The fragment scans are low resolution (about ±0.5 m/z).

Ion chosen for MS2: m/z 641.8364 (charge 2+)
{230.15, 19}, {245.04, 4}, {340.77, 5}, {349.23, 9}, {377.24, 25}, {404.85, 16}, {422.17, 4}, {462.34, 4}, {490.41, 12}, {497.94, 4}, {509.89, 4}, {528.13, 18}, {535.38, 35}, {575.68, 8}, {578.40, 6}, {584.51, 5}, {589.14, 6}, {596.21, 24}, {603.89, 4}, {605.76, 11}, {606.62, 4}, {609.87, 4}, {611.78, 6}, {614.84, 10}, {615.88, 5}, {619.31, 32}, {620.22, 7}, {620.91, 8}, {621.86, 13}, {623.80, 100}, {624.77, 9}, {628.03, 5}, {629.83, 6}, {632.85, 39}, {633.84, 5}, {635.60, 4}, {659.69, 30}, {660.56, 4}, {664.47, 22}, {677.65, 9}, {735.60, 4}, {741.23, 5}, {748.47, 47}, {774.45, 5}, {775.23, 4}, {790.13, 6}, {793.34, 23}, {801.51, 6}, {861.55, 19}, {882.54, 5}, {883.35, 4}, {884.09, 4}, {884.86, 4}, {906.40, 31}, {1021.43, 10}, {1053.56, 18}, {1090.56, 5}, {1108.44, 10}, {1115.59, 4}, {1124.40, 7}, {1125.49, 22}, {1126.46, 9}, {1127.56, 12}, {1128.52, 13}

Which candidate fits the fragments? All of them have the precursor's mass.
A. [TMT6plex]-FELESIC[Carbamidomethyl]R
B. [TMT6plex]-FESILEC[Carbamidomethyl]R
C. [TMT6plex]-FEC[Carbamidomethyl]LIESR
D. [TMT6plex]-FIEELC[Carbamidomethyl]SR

Best fit: D

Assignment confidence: near certain
Labelled peaks: y3 at 422.17, y4 at 535.38, y5 at 664.47, y6 at 793.34, y7 at 906.40, b1 at 377.24, b2 at 490.41, b3 at 619.31, b4 at 748.47, b5 at 861.55, b6 at 1021.43, b7 at 1108.44, y2-NH3 at 245.04, b7-H2O at 1090.56, a1 at 349.23, a2 at 462.34, precursor-H2O++ at 632.85, b3 M+1 at 620.22